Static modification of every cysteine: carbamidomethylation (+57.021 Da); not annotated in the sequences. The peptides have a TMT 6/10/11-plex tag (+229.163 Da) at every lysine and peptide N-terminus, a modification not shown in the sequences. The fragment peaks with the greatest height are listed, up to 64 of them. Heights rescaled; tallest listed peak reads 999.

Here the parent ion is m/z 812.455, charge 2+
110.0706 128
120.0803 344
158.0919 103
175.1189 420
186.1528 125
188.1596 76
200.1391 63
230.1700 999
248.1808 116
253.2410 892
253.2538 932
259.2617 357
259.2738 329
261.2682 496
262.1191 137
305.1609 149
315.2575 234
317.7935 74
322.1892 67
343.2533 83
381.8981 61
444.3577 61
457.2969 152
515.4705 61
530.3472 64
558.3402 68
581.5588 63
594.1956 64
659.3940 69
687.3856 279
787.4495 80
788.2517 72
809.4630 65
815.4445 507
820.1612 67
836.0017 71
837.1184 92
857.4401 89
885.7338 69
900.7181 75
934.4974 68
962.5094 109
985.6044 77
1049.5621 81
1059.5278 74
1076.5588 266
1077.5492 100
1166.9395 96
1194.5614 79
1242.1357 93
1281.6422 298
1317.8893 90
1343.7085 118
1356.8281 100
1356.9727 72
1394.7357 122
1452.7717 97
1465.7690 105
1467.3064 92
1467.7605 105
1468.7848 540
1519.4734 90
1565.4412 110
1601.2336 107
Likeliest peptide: LNTEQFNILFR
Probability correct: 99%
Not ruled out: none in contention
Matched intensity: 39%
Backbone bonds with an ion: 9 of 10
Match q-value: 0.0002
Neutral mass: 1622.895 Da
Annotation: imm. F (120.08) | y1-NH3 (158.09) | y1 (175.12) | tag ion (230.17) | y2-NH3 (305.16) | a1 (315.26) | y2 (322.19) | b1 (343.25) | b2 (457.30) | a3 (530.35) | b3 (558.34) | a4 (659.39) | b4 (687.39) | a5 (787.45) | y6 (809.46) | b5 (815.44) | b6 (962.51) | b7-NH3 (1059.53) | b7 (1076.56) | y10 (1281.64)

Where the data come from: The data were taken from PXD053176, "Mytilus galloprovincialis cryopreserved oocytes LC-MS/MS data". Sampled organism(s): Mytilus galloprovincialis. Sample conditions: material: oocytes; multiplexed conditions: seawater control, DMSO 1.5 M, ethylene glycol 1.5 M, each cryoprotectant with flash freezing or monitored slow freezing; fraction: 7. For digestion, trypsin was used. The spectra were recorded on LTQ Orbitrap Elite.